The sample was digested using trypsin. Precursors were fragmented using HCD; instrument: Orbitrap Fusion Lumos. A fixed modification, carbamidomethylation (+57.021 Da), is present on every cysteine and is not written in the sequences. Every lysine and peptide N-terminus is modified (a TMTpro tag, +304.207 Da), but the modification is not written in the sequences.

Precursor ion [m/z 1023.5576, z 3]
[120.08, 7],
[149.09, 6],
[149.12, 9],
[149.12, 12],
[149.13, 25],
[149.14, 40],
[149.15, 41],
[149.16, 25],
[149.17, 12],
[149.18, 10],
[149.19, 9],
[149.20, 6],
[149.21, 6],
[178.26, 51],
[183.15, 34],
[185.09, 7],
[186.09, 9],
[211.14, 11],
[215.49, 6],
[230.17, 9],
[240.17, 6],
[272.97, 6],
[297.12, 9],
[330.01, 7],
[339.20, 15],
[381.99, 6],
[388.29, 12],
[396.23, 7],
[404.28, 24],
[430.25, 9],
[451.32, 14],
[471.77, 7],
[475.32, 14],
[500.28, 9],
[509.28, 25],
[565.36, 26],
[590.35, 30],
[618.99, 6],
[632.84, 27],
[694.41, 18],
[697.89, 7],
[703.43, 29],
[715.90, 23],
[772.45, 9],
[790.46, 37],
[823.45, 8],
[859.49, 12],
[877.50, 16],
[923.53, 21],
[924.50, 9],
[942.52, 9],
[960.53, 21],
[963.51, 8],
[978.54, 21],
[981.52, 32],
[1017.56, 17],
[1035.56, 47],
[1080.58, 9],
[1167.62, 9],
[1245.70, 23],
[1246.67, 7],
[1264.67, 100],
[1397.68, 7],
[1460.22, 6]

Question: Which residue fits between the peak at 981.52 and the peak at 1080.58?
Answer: The observed gap, 99.06, agrees with the residue mass of valine (V), 99.07.

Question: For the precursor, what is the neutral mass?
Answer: 3067.651 Da, from (m/z − 1.00728) × 3.

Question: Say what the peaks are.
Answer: Imm-F (120.08) | int(PI-CO) (183.15) | int(PS) (185.09) | int(QG) (186.09) | int(PI) (211.14) | int(PIQ) (339.20) | int(GPIQ) (396.23) | b1 (404.28) | y1 (451.32) | b2 (475.32) | y2 (565.36) | b3 (590.35) | y9++ (632.84) | y3 (694.41) | b4 (703.43) | b5-H2O (772.45) | b5 (790.46) | y4 (823.45) | b6-H2O (859.49) | b6 (877.50) | y5 (924.50) | b7-H2O (960.53) | y6-H2O (963.51) | b7 (978.54) | y6 (981.52) | b8 (1035.56) | y7 (1080.58) | y8 (1167.62) | b10 (1245.70) | y9-H2O (1246.67) | y9 (1264.67)

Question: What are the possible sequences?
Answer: VADLSSTGPIQGAGFVPSVGTEENK
How sure: 99%

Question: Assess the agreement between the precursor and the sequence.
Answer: Since the calculated m/z is 1023.5514, the error works out to +6.1 ppm.